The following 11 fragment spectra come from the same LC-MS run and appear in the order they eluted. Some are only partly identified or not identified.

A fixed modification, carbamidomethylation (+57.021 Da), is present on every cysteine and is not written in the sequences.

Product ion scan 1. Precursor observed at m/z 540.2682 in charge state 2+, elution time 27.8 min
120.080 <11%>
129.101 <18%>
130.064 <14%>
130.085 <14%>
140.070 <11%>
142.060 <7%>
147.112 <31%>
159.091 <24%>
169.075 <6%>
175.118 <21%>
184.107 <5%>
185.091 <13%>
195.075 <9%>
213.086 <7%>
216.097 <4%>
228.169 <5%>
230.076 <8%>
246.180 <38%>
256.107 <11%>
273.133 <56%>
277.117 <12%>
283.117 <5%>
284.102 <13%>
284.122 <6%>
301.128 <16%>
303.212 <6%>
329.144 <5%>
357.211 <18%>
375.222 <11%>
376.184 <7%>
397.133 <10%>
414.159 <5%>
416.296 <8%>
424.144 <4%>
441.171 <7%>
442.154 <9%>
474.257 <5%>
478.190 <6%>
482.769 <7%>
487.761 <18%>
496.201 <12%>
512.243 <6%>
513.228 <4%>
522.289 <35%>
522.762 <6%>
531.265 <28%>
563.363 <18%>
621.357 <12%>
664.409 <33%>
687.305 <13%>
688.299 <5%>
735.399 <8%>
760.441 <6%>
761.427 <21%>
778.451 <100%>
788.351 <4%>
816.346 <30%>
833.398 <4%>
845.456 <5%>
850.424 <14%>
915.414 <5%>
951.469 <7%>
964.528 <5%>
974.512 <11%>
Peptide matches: {"QTN[+0.9840]NVFEVK": 0.95, "QTNN[+0.9840]VFEVK": 0.05}
Calculated monoisotopic mass: 1078.5295 Da; Precursor error: -7.1 ppm
Ions assigned, assuming the first:
m/z 120.080: Imm-F
m/z 129.101: y1-H2O
m/z 130.085: y1-NH3
m/z 147.112: y1
m/z 213.086: b2-NH3
m/z 228.169: y2-H2O
m/z 246.180: y2
m/z 329.144: internal N[+0.9840]NV
m/z 357.211: y3-H2O
m/z 375.222: y3
m/z 376.184: internal VFE
m/z 441.171: b4-H2O
m/z 442.154: b4-NH3
m/z 522.289: y4
m/z 531.265: precursor-H2O²⁺
m/z 621.357: y5
m/z 687.305: b6-H2O
m/z 735.399: y6
m/z 816.346: b7-H2O
m/z 833.398: y7-NH3
m/z 850.424: y7
m/z 915.414: b8-H2O
m/z 951.469: y8

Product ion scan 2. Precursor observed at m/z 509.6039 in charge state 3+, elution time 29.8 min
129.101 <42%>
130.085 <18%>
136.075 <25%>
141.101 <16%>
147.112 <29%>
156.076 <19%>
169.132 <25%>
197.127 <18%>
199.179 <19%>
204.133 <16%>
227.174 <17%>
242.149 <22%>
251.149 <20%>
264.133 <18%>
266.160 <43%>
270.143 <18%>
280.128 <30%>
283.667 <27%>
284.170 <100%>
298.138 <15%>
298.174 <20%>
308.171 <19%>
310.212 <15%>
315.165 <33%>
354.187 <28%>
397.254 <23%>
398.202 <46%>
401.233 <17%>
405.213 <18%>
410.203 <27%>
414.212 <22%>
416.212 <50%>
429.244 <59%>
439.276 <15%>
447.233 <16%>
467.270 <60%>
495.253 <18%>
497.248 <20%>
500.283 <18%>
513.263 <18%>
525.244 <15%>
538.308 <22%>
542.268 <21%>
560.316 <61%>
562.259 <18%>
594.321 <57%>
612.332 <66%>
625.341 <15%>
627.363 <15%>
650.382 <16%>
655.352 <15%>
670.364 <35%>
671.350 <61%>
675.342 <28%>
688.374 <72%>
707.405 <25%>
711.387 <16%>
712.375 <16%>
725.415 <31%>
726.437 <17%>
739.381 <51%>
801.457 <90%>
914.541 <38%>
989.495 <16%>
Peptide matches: {"[+26.0157]-RGNIASNLLDHYK": 0.70, "[+26.0157]-RGNIASNLLDYHK": 0.05}
Ions assigned, assuming the first:
m/z 129.101: y1-H2O
m/z 130.085: y1-NH3
m/z 136.075: Imm-Y
m/z 147.112: y1
m/z 354.187: b3
m/z 439.276: a4
m/z 447.233: y3
m/z 467.270: b4
m/z 495.253: y8²⁺
m/z 538.308: b5
m/z 562.259: y4
m/z 625.341: b6
m/z 675.342: y5
m/z 711.387: a7
m/z 739.381: b7
m/z 989.495: y8

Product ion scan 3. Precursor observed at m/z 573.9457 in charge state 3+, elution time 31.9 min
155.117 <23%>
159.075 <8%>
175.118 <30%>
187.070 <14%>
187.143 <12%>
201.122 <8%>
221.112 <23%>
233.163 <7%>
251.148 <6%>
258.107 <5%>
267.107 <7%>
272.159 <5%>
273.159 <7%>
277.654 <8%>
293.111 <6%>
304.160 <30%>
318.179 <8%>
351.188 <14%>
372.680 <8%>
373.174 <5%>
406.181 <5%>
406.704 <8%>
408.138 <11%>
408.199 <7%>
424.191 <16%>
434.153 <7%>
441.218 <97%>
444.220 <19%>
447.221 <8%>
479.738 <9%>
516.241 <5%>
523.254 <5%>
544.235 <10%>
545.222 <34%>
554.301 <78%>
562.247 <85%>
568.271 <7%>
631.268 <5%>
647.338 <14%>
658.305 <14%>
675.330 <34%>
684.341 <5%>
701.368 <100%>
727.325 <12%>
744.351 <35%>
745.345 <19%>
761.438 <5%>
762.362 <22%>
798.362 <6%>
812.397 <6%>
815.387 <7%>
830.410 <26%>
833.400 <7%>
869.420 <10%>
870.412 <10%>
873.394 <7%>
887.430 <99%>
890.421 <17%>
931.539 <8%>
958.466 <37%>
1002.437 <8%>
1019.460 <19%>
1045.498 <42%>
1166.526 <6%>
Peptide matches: {"[+26.0157]-KYEDISAGEFLHER": 0.90}
Calculated monoisotopic mass: 1718.8264 Da; Precursor error: -6.5 ppm
Ions assigned:
m/z 155.117: b1
m/z 159.075: internal SA
m/z 175.118: y1
m/z 187.070: internal GE
m/z 201.122: internal IS
m/z 221.112: y3²⁺
m/z 251.148: internal LH
m/z 258.107: internal AGE
m/z 267.107: internal HE
m/z 272.159: internal ISA
m/z 277.654: y4²⁺
m/z 293.111: internal YE
m/z 304.160: y2
m/z 318.179: b2
m/z 351.188: y5²⁺
m/z 372.680: b6-H2O²⁺
m/z 373.174: b6-NH3²⁺
m/z 406.704: y6-H2O²⁺
m/z 408.138: internal YED
m/z 408.199: b7-H2O²⁺
m/z 424.191: y3-NH3
m/z 441.218: y3
m/z 444.220: y7²⁺
m/z 447.221: b3
m/z 479.738: y8²⁺
m/z 523.254: y9²⁺
m/z 544.235: b4-H2O
m/z 545.222: b4-NH3
m/z 554.301: y4
m/z 562.247: b4
m/z 568.271: precursor-NH3³⁺
m/z 647.338: a5
m/z 658.305: b5-NH3
m/z 675.330: b5
m/z 684.341: y5-NH3
m/z 701.368: y5
m/z 744.351: b6-H2O
m/z 762.362: b6
m/z 812.397: y6-H2O
m/z 815.387: b7-H2O
m/z 830.410: y6
m/z 833.400: b7
m/z 869.420: y7-H2O
m/z 870.412: y7-NH3
m/z 873.394: b8-NH3
m/z 887.430: y7
m/z 890.421: b8
m/z 958.466: y8
m/z 1002.437: b9-NH3
m/z 1019.460: b9
m/z 1045.498: y9
m/z 1166.526: b10

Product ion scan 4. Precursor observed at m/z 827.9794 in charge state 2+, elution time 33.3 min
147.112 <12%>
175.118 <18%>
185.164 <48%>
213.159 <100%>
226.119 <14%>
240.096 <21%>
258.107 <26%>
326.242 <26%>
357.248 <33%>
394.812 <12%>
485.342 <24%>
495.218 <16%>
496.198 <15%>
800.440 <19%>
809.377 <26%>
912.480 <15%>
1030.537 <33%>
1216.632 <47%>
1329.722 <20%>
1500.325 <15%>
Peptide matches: {"IVIISVTEGE[+14.0157]DKPLK": 0.80, "IVIISVTEGED[+14.0157]KPLK": 0.05}
Ions assigned, assuming the first:
m/z 147.112: y1
m/z 185.164: a2
m/z 213.159: b2
m/z 326.242: b3
m/z 357.248: y3
m/z 485.342: y4
m/z 800.440: y7
m/z 1030.537: y9
m/z 1216.632: y11
m/z 1329.722: y12

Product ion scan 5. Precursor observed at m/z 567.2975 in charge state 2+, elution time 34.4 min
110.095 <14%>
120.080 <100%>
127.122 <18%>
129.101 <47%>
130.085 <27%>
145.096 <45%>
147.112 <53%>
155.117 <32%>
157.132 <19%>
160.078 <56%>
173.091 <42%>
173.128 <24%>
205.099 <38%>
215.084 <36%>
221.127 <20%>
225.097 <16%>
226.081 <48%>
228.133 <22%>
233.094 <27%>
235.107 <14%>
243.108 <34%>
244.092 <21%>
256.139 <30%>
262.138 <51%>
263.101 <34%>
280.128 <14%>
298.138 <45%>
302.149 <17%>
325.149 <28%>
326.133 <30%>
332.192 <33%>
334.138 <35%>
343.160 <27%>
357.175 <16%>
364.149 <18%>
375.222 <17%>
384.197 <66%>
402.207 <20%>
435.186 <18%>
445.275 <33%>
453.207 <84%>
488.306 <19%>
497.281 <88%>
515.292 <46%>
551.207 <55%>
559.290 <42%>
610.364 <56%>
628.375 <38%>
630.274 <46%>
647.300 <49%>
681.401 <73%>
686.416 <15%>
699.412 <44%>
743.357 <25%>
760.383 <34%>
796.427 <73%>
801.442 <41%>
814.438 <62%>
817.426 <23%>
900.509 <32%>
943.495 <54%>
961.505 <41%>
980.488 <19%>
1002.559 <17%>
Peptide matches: {"MTVDQILNAK picked at isotope +1": 0.85}
Calculated monoisotopic mass: 1131.5958 Da
Ions assigned:
m/z 129.101: y1-H2O
m/z 130.085: y1-NH3
m/z 147.112: y1
m/z 205.099: a2
m/z 215.084: b2-H2O
m/z 233.094: b2
m/z 332.192: y3
m/z 445.275: y4
m/z 686.416: y6
m/z 801.442: y7
m/z 900.509: y8

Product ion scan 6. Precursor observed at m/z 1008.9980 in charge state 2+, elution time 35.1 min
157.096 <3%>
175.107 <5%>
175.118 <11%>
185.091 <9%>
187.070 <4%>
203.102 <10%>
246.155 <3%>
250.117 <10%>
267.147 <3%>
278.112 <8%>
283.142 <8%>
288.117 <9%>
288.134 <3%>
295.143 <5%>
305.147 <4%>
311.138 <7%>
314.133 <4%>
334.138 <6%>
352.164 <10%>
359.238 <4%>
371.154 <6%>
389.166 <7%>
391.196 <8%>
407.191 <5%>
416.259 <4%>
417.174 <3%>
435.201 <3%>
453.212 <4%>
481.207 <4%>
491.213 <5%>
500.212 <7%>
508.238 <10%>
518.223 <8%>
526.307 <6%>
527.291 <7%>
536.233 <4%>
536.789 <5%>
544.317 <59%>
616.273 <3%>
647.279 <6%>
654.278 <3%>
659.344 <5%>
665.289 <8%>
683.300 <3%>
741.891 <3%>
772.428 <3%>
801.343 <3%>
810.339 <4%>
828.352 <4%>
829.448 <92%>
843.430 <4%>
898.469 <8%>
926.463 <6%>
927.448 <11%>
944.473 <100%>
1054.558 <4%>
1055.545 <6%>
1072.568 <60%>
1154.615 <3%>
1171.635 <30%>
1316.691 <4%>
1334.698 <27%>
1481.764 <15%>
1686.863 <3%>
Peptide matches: {"TTEGFFYVKN[+0.9840]GIDQGIAR": 0.99}
Calculated monoisotopic mass: 2015.9953 Da; Precursor error: -6.8 ppm
Ions assigned:
m/z 175.107: a2
m/z 175.118: y1
m/z 185.091: b2-H2O
m/z 187.070: internal EG
m/z 203.102: b2
m/z 246.155: y2
m/z 267.147: internal FF-CO
m/z 283.142: internal FY-CO
m/z 288.117: internal TEG
m/z 295.143: internal FF
m/z 311.138: internal FY
m/z 314.133: b3-H2O
m/z 334.138: internal EGF
m/z 352.164: internal GFF
m/z 359.238: y3
m/z 371.154: b4-H2O
m/z 389.166: b4
m/z 416.259: y4
m/z 481.207: internal EGFF
m/z 508.238: a5
m/z 518.223: b5-H2O
m/z 527.291: y5-NH3
m/z 536.233: b5
m/z 536.789: y10²⁺
m/z 544.317: y5
m/z 659.344: y6
m/z 665.289: b6-H2O
m/z 683.300: b6
m/z 772.428: y7
m/z 828.352: b7-H2O
m/z 829.448: y8
m/z 843.430: y15²⁺
m/z 926.463: y9-H2O
m/z 927.448: y9-NH3
m/z 944.473: y9
m/z 1054.558: y10-H2O
m/z 1055.545: y10-NH3
m/z 1072.568: y10
m/z 1154.615: y11-NH3
m/z 1171.635: y11
m/z 1316.691: y12-H2O
m/z 1334.698: y12
m/z 1481.764: y13

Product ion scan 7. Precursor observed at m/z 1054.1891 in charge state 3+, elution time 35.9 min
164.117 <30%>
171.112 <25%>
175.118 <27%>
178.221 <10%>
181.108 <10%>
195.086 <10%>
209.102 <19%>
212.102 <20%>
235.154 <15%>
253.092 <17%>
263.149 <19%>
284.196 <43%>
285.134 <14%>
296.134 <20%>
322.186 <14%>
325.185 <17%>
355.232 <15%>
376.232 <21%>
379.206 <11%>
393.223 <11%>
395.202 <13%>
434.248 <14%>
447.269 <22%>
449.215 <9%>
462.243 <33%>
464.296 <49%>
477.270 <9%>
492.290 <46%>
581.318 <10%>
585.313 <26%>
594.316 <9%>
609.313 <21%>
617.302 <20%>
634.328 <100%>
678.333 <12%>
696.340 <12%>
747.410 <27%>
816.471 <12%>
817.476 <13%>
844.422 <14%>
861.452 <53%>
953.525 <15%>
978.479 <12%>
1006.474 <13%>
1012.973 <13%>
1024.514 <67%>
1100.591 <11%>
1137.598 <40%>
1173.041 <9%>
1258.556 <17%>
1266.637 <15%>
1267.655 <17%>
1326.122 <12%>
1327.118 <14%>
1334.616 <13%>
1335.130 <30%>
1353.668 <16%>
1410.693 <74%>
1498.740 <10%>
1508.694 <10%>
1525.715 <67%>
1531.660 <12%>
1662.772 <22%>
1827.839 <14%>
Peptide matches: {"VALAHPNIHFSFYHN[+0.9840]GSELYNLPAAGYR picked at isotope +1": 0.90}
Calculated monoisotopic mass: 3158.5363 Da
Ions assigned:
m/z 171.112: b2
m/z 175.118: y1
m/z 181.108: internal AH-CO
m/z 209.102: internal AH
m/z 212.102: internal PN
m/z 253.092: internal HN[+0.9840]
m/z 284.196: b3
m/z 285.134: internal HF
m/z 322.186: internal LAH
m/z 325.185: internal PNI
m/z 355.232: b4
m/z 393.223: internal ALAH
m/z 395.202: y3
m/z 449.215: y4-NH3
m/z 462.243: internal HPNI
m/z 464.296: a5
m/z 477.270: b9²⁺
m/z 492.290: b5
m/z 585.313: b11-H2O²⁺
m/z 594.316: b11²⁺
m/z 609.313: internal PNIHF
m/z 617.302: y6-NH3
m/z 634.328: y6
m/z 696.340: internal PNIHFS
m/z 747.410: y7
m/z 816.471: b8
m/z 817.476: b8 M+1
m/z 844.422: y8-NH3
m/z 861.452: y8
m/z 953.525: b9
m/z 1024.514: y9
m/z 1100.591: b10
m/z 1137.598: y10
m/z 1266.637: y11
m/z 1326.122: y23-NH3²⁺
m/z 1334.616: y23²⁺
m/z 1353.668: y12
m/z 1410.693: y13
m/z 1508.694: y14-NH3
m/z 1525.715: y14
m/z 1662.772: y15

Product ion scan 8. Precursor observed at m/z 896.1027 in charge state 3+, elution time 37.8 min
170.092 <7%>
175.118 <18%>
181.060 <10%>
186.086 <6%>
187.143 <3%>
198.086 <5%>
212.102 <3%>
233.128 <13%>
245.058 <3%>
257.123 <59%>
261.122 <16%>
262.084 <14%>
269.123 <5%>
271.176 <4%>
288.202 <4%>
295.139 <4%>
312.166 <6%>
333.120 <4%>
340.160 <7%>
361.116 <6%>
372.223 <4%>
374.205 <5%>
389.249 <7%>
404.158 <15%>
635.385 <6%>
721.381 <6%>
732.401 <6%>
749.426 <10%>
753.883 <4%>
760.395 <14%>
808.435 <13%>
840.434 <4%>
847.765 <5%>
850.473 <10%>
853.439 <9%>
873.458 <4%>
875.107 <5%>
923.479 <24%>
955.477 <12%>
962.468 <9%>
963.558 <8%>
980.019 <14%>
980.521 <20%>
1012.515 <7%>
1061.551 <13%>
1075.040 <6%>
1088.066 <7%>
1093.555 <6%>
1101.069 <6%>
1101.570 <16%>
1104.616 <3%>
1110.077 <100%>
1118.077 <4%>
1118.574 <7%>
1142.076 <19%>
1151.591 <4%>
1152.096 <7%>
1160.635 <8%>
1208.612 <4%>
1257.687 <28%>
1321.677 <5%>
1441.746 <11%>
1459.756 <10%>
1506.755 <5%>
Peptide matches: {"AANM[+15.9949]PYITERWPGGM[+31.9898]LTNFVTIR": 0.60, "AANM[+15.9949]PYITERW[+31.9898]PGGMLTNFVTIR": 0.25}
Ions assigned, assuming the first:
m/z 175.118: y1
m/z 212.102: internal PGG
m/z 257.123: b3
m/z 271.176: y2-NH3
m/z 288.202: y2
m/z 333.120: internal ANM[+15.9949]
m/z 340.160: b4-CH4SO
m/z 372.223: y3-NH3
m/z 374.205: internal PYI
m/z 389.249: y3
m/z 404.158: b4
m/z 635.385: y5
m/z 732.401: y6-NH3
m/z 749.426: y6
m/z 760.395: internal PYITER
m/z 840.434: y14²⁺
m/z 850.473: y7
m/z 955.477: y16²⁺
m/z 963.558: y8
m/z 1093.555: y18²⁺
m/z 1142.076: y19²⁺

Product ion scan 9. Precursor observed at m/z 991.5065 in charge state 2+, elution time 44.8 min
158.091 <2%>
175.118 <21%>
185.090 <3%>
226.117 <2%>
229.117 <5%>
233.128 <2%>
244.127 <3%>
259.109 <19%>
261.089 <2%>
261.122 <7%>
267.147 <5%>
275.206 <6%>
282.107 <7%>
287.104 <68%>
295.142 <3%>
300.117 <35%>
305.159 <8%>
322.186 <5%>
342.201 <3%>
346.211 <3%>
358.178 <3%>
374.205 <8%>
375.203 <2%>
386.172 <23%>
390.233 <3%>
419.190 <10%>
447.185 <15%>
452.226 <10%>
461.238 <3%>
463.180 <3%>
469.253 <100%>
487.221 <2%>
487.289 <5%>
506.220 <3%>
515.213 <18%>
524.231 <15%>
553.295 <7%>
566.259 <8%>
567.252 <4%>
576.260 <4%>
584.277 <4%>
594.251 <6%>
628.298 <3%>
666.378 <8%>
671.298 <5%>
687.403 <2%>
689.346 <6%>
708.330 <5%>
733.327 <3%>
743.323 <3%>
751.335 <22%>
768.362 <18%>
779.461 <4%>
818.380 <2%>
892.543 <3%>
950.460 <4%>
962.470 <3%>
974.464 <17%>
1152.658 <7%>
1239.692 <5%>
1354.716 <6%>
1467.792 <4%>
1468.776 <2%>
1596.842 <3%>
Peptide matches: {"[+26.0157]-MEVELDSPYILLYDKK": 0.85}
Calculated monoisotopic mass: 1981.0118 Da; Precursor error: -6.7 ppm
Ions assigned:
m/z 259.109: a2
m/z 275.206: y2
m/z 282.107: internal DSP-H2O
m/z 287.104: b2
m/z 300.117: internal DSP
m/z 342.201: internal VEL
m/z 358.178: a3
m/z 374.205: internal PYI
m/z 386.172: b3
m/z 390.233: y3
m/z 461.238: internal SPYI
m/z 463.180: internal DSPY
m/z 487.221: a4
m/z 487.289: internal PYIL
m/z 515.213: b4
m/z 553.295: y4
m/z 628.298: b5
m/z 666.378: y5
m/z 743.323: b6
m/z 779.461: y6
m/z 892.543: y7
m/z 1152.658: y9
m/z 1239.692: y10
m/z 1354.716: y11
m/z 1467.792: y12
m/z 1596.842: y13

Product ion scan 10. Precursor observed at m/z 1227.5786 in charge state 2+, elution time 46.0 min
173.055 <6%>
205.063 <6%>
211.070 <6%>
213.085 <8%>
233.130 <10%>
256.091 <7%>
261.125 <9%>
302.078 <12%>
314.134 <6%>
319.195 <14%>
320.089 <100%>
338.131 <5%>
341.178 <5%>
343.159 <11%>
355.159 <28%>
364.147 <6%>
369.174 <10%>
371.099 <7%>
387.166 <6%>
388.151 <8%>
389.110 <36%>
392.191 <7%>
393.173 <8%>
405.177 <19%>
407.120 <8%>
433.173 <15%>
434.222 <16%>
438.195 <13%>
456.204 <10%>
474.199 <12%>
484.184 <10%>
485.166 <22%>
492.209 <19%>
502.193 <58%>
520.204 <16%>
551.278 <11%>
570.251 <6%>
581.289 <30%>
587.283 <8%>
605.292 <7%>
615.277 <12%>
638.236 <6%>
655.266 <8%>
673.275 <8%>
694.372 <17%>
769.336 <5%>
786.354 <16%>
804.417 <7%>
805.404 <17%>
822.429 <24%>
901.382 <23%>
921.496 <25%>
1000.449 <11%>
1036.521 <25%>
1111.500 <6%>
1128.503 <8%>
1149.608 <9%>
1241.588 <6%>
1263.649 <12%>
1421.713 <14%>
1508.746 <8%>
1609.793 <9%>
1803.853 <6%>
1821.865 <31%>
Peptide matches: {"N[+0.9840]GM[+15.9949]ISLPDTSGTNIDVQIFDTAK": 0.98}
Calculated monoisotopic mass: 2453.1632 Da; Precursor error: -8.4 ppm
Ions assigned:
m/z 173.055: b2
m/z 205.063: internal GM[+15.9949]
m/z 213.085: internal PD
m/z 233.130: internal M[+15.9949]I-CO
m/z 256.091: b3-CH4SO
m/z 261.125: internal M[+15.9949]I
m/z 302.078: b3-H2O
m/z 314.134: internal PDT
m/z 319.195: y3
m/z 320.089: b3
m/z 343.159: internal NID
m/z 364.147: internal FDT
m/z 369.174: b4-CH4SO
m/z 405.177: a4
m/z 433.173: b4
m/z 434.222: y4
m/z 456.204: b5-CH4SO
m/z 492.209: a5
m/z 502.193: b5-H2O
m/z 520.204: b5
m/z 581.289: y5
m/z 615.277: b6-H2O
m/z 694.372: y6
m/z 804.417: y7-H2O
m/z 805.404: y15²⁺
m/z 822.429: y7
m/z 921.496: y8
m/z 1036.521: y9
m/z 1149.608: y10
m/z 1263.649: y11
m/z 1421.713: y13
m/z 1508.746: y14
m/z 1609.793: y15
m/z 1803.853: y17-H2O
m/z 1821.865: y17

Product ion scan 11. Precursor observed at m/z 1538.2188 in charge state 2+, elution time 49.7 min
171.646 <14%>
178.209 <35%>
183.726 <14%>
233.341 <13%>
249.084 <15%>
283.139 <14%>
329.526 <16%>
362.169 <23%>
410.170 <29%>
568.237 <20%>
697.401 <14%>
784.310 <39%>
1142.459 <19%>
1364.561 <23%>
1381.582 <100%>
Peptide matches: {"VFDFFPAPGQFINTLPAATAADTDETM[+31.9898]R": 0.35}
Ions assigned:
m/z 283.139: internal PGQ
m/z 362.169: b3
m/z 410.170: internal FDF
m/z 568.237: y4
m/z 784.310: y6
m/z 1142.459: y10
m/z 1364.561: y13-NH3
m/z 1381.582: y13

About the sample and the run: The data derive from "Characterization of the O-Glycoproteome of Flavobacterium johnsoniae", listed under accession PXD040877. The material is from Flavobacterium johnsoniae UW101. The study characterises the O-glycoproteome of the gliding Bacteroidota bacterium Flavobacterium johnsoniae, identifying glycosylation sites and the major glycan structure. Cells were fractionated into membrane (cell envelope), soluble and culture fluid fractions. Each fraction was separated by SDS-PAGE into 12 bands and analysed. Experimental condition: strain: UW101; material: soluble fraction; extract: SDS-PAGE gel bands, trypsin digest. Proteins were proteolysed with trypsin. The experiment used Orbitrap Fusion Lumos as its mass spectrometer.